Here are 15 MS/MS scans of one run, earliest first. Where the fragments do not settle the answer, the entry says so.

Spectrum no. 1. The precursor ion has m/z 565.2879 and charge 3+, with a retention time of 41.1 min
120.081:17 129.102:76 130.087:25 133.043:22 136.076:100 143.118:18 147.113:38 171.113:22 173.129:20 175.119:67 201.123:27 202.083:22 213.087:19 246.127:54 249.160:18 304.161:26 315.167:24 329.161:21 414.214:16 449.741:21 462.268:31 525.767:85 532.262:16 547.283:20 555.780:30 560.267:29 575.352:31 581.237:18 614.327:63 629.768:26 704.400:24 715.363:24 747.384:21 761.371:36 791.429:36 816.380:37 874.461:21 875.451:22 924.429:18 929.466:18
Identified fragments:
y(1)+	175.119
b(7)++	329.161
y(4)+	462.268
b(6)+	560.267
y(5)+	575.352
y(6)+	704.400
y(7)+	791.429
y(8)-CH4SO+	874.461
Best hit: ATDKGSPPM(+15.99)SEITSVR with an M+2 precursor (prob. 0.90)
Calculated mass: 1690.8196 Da | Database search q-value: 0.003

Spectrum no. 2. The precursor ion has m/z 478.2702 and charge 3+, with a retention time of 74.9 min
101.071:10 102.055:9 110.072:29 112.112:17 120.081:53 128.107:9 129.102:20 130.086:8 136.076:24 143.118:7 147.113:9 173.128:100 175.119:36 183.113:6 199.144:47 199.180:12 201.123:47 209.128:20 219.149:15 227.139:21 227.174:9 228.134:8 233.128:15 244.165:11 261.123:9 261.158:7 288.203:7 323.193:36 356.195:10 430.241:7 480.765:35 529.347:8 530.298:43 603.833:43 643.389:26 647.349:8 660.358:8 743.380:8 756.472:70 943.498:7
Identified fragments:
a(1)+	112.112
immonium F	120.081
int. VT-CO	173.128
y(1)+	175.119
int. VT-H2O	183.113
a(2)+	199.144
int. VT	201.123
b(2)-H2O+	209.128
b(2)+	227.139
int. NL	228.134
y(5)++	323.193
b(3)-H2O+	356.195
y(7)++	430.241
y(8)++	480.765
y(9)++	530.298
y(10)++	603.833
y(11)++	647.349
y(6)-NH3+	743.380
y(8)-NH3+	943.498
Best hit: (+26.02)-LSFVTVDSNLRR (prob. 0.85); alternatively none of these (prob. 0.15)
Calculated mass: 1431.7834 Da | Error: +3.7 ppm | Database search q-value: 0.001

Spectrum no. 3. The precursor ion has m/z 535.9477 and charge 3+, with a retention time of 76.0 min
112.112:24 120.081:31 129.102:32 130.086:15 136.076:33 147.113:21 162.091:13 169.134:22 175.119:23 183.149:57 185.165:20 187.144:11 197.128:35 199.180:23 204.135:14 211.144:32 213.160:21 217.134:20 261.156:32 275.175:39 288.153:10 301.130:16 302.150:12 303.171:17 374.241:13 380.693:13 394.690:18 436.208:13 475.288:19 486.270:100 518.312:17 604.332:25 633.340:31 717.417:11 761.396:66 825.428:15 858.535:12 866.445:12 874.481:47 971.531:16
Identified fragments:
y(1)-H2O+	129.102
y(1)-NH3+	130.086
immonium Y	136.076
y(1)+	147.113
a(1)+	162.091
y(2)+	204.135
y(3)+	261.156
a(2)+	275.175
b(4)++	302.150
b(2)+	303.171
y(4)+	374.241
b(6)++	394.690
b(7)-H2O++	436.208
y(5)+	475.288
y(6)+	604.332
y(7)+	717.417
Best hit: (+26.02)-YLYHGQTLETLGGK (prob. 0.85); alternatively none of these (prob. 0.15)
Calculated mass: 1604.8199 Da | Error: +0.9 ppm | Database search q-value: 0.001

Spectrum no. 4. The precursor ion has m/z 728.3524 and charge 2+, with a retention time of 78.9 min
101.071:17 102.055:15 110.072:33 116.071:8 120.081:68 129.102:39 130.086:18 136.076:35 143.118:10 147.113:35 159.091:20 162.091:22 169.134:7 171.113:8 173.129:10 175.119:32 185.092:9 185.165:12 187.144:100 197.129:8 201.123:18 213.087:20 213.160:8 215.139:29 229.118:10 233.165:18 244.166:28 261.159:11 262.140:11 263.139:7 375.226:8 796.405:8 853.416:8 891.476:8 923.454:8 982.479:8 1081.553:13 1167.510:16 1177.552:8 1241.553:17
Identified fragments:
y(1)-H2O+	129.102
y(1)-NH3+	130.086
y(1)+	147.113
immonium W	159.091
a(2)+	187.144
b(2)-H2O+	197.129
b(2)+	215.139
y(2)+	244.166
y(7)+	853.416
y(10)-CH4SO+	1177.552
y(10)+	1241.553
Best hit: TIDSWM(+31.99)SIM(+15.99)VPK (prob. 0.35); alternatively none of these (prob. 0.65)

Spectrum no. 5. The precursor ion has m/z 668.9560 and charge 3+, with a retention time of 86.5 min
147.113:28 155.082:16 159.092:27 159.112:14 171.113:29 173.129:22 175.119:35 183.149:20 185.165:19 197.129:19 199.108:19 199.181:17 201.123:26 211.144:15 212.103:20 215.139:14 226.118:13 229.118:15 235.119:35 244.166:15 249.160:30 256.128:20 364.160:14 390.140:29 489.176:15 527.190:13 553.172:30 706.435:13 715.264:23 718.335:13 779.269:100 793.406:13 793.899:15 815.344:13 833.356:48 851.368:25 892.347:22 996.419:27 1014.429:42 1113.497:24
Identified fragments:
immonium W	159.092
int. IS-CO	173.129
int. LP-CO	183.149
int. IS	201.123
int. LP	211.144
int. DI	229.118
b(2)+	235.119
int. PEH	364.160
y(6)++	390.140
y(4)-CH4SO+	489.176
int. PEHM(+31.99)	527.190
y(4)+	553.172
y(6)+	779.269
b(7)-H2O+	833.356
b(7)+	851.368
y(7)+	892.347
b(8)-H2O+	996.419
b(8)+	1014.429
b(9)+	1113.497
Best hit: HPWDDISYVLPEHM(+31.99)SM(+15.99) (prob. 0.40); alternatively none of these (prob. 0.60)

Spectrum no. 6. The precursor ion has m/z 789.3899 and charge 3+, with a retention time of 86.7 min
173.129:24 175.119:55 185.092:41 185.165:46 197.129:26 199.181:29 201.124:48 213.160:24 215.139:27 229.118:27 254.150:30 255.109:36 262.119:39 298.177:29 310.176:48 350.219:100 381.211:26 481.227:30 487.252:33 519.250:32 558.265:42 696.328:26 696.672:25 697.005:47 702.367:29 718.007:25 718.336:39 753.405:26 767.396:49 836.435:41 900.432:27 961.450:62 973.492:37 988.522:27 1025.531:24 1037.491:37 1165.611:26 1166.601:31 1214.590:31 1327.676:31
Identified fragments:
a(2)+	185.165
b(2)+	213.160
int. PGV	254.150
y(2)+	310.176
b(3)+	350.219
y(3)+	381.211
b(8)++	481.227
y(8)-CH4SO++	487.252
y(8)++	519.250
b(10)++	558.265
b(5)+	696.328
y(12)++	702.367
y(18)+++	718.007
y(18)+++ isotope	718.336
prec-CH4SO+++	767.396
y(7)-CH4SO+	836.435
y(7)+	900.432
b(8)+	961.450
y(8)-CH4SO+	973.492
y(8)+	1037.491
b(11)+	1214.590
b(12)+	1327.676
Best hit: LVHWC(+57.02)HGAPGVIHM(+15.99)LMQAYK with an M+2 precursor (prob. 0.75); alternatively LVHWC(+57.02)HGAPGVIHMLM(+15.99)QAYK with an M+2 precursor (prob. 0.20)
The site of the modification is ambiguous.

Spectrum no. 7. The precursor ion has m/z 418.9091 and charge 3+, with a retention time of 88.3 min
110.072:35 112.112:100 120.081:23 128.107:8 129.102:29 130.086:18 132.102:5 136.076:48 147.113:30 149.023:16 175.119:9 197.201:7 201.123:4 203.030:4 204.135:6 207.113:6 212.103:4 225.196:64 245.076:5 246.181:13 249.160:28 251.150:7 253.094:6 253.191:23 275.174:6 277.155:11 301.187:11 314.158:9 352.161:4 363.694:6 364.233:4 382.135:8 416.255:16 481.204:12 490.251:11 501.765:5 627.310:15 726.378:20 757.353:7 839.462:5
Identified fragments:
immonium H	110.072
a(1)+	112.112
y(1)-H2O+	129.102
y(1)-NH3+	130.086
immonium Y	136.076
y(1)+	147.113
a(2)+	225.196
int. DE	245.076
y(2)+	246.181
int. IY-CO	249.160
int. HD	253.094
b(2)+	253.191
int. IY	277.155
y(5)++	314.158
int. VHD	352.161
y(6)++	363.694
int. HDE	382.135
b(3)+	416.255
int. VHDE	481.204
y(4)+	490.251
y(8)++	501.765
y(5)+	627.310
y(6)+	726.378
y(7)+	839.462
Best hit: (+26.02)-IIYIVHDEVK (prob. 0.85); alternatively none of these (prob. 0.15)
Calculated mass: 1253.7020 Da | Error: +2.8 ppm | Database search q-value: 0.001

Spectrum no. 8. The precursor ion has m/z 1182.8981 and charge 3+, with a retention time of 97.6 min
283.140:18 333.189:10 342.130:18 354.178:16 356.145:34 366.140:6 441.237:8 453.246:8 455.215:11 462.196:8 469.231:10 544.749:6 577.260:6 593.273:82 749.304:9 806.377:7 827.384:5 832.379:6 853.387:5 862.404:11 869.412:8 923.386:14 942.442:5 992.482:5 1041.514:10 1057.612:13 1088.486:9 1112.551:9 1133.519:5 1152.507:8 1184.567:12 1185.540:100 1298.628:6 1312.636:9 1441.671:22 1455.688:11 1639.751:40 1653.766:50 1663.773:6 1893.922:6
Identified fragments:
int. PNA	283.140
y(3)+	333.189
int. PNAA	354.178
int. EEP	356.145
int. PNAAV	453.246
int. VPDE(+14.02)	455.215
int. PDE(+14.02)I	469.231
y(10)++	544.749
y(5)+	577.260
y(11)++	593.273
y(7)+	749.304
y(15)++	827.384
b(9)+	942.442
b(10)+	1041.514
y(10)+	1088.486
b(11)+	1112.551
y(11)+	1185.540
y(12)+	1298.628
b(13)+	1312.636
b(14)+	1441.671
y(15)+	1653.766
b(19)+	1893.922
Best hit: LGLGIDEDEVAAEEPNAAVPDE(+14.02)IPPLEGDEDASR (prob. 0.25); alternatively LGLGIDEDEVAAEEPNAAVPD(+14.02)EIPPLEGDEDASR (prob. 0.15); alternatively none of these (prob. 0.60)
The site of the modification is ambiguous.

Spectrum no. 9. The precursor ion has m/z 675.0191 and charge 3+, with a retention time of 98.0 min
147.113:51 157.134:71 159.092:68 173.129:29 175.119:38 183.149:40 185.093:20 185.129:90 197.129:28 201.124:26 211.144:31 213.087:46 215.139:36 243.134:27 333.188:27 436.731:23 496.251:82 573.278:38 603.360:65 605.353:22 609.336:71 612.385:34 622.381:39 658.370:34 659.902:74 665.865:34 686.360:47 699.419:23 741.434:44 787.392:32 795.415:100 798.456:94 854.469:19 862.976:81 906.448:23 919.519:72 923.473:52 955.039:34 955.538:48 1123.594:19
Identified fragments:
immonium W	159.092
y(1)+	175.119
a(2)+	185.093
b(2)+	213.087
y(3)+	333.188
y(4)+	496.251
y(5)+	609.336
y(6)+	795.415
y(7)-NH3+	906.448
y(7)+	923.473
y(9)+	1123.594
Best hit: (+26.02)-ADIKEM(+15.99)GLSLQWLYSAR (prob. 0.85); alternatively none of these (prob. 0.15)
Calculated mass: 2022.0244 Da | Error: +5.4 ppm | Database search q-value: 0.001

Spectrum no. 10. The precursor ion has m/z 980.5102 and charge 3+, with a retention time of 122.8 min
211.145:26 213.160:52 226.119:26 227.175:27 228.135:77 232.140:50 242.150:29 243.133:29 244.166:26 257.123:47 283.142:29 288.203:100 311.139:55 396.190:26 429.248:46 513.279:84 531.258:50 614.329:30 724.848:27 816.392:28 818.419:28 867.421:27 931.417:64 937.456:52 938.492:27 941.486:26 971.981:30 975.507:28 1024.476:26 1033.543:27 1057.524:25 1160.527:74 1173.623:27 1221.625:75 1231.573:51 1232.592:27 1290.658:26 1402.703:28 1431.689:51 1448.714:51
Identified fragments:
y(2)+	288.203
y(5)+	614.329
y(7)+	816.392
y(8)+	931.417
b(8)+	941.486
y(10)+	1160.527
y(11)+	1231.573
y(13)+	1431.689
Best hit: KPTE(+14.02)TQELVQQVLSLATQDSDNPDLR (prob. 0.15); alternatively KPTETQE(+14.02)LVQQVLSLATQDSDNPDLR (prob. 0.15); alternatively K(+14.02)PTETQELVQQVLSLATQDSDNPDLR (prob. 0.05); alternatively none of these (prob. 0.65)
The site of the modification is ambiguous.

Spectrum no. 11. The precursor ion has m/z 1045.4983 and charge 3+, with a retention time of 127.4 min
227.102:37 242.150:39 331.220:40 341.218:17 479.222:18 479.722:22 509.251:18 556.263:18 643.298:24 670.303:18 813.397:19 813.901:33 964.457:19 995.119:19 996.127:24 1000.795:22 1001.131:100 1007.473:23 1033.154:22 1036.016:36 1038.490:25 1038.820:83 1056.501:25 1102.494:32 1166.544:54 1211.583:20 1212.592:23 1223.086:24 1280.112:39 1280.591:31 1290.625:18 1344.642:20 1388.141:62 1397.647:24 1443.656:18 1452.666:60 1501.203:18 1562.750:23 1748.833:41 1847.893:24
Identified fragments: nothing assigned
Best hit: not identified

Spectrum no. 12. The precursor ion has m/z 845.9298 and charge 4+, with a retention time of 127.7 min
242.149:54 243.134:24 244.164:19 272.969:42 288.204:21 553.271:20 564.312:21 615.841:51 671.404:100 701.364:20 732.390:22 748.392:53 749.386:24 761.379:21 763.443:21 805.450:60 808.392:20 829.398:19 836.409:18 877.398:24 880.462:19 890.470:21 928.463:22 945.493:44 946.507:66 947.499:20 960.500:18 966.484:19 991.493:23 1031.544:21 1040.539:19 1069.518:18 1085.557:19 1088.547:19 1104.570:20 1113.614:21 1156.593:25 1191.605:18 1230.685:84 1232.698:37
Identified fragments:
a(3)+	244.164
y(4)+	564.312
y(10)++	615.841
y(6)+	805.450
b(8)+	877.398
y(10)+	1230.685
Best hit: AISC(+57.02)M(+15.99)GQIIC(+57.02)NLGDNLGSDLPNTLQIFLER with an M+2 precursor (prob. 0.50); alternatively none of these (prob. 0.50)

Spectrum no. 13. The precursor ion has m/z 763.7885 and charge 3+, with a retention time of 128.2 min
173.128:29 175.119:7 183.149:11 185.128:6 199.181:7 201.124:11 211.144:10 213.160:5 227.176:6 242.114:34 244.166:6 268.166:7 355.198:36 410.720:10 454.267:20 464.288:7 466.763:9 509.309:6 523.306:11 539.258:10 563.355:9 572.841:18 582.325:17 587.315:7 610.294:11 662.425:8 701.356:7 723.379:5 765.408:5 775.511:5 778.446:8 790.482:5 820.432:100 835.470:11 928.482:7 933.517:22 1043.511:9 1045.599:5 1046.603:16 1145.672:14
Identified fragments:
y(1)+	175.119
int. PL-CO	183.149
int. LA	185.128
int. LL-CO	199.181
int. PL	211.144
int. LV	213.160
int. LL	227.176
b(2)+	242.114
int. GPL	268.166
b(3)+	355.198
y(8)++	410.720
b(4)+	454.267
int. PVGPL	464.288
y(5)+	539.258
int. PVGPLV	563.355
b(5)+	582.325
y(6)+	610.294
y(7)+	723.379
b(7)+	778.446
y(8)+	820.432
b(8)+	835.470
y(9)+	933.517
b(10)+	1045.599
y(10)+	1046.603
y(11)+	1145.672
Best hit: (+26.02)-SQLVQPVGPLVVLLPLAGGYSR (prob. 0.85); alternatively none of these (prob. 0.15)
Calculated mass: 2288.3256 Da | Error: +7.9 ppm | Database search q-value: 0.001

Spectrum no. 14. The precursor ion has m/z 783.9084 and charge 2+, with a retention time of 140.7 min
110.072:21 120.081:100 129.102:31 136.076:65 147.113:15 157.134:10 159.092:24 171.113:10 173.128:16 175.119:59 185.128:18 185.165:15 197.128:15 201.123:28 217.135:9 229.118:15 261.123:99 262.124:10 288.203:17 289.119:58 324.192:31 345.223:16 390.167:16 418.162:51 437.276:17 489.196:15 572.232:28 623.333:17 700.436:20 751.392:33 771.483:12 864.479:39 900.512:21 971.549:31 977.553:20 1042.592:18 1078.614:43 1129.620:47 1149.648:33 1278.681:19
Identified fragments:
immonium F	120.081
int. GL	171.113
y(1)+	175.119
a(2)+	261.123
y(2)+	288.203
b(2)+	289.119
y(3)+	345.223
a(3)+	390.167
b(3)+	418.162
b(4)+	489.196
b(5)-H2O+	572.232
y(5)+	623.333
y(6)+	751.392
y(7)+	864.479
y(8)+	977.553
y(9)+	1078.614
y(10)+	1149.648
y(11)+	1278.681
Best hit: (+26.02)-DFEATLLQMFGLR (prob. 0.85); alternatively none of these (prob. 0.15)
Calculated mass: 1565.7912 Da | Error: +7.0 ppm | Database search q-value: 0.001

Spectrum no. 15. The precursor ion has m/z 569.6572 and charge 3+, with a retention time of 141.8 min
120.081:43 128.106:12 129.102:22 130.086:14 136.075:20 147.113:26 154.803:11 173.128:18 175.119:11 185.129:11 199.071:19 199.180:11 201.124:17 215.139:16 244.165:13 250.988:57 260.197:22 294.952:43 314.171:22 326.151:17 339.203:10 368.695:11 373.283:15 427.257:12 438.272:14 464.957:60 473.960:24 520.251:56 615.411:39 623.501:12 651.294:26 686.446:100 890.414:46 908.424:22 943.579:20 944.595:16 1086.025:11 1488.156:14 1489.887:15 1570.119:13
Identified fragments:
y(1)-H2O+	129.102
y(1)-NH3+	130.086
y(1)+	147.113
int. SL-CO	173.128
int. AL	185.129
b(2)+	199.071
int. SL	201.124
y(2)+	260.197
int. LAE	314.171
b(6)++	326.151
y(3)+	373.283
int. LAEI	427.257
b(5)+	520.251
y(5)+	615.411
b(6)+	651.294
y(6)+	686.446
b(9)-H2O+	890.414
b(9)+	908.424
y(9)+	943.579
Best hit: (+26.02)-DGALHMIGSLAEILLK (prob. 0.80); alternatively none of these (prob. 0.20)

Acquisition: The biological source of the sample is Homo sapiens. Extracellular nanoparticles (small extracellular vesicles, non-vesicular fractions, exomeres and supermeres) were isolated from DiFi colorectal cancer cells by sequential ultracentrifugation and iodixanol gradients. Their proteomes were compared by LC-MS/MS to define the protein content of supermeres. enzyme=trypsin. MS/MS on Q Exactive Plus, fragmentation by HCD.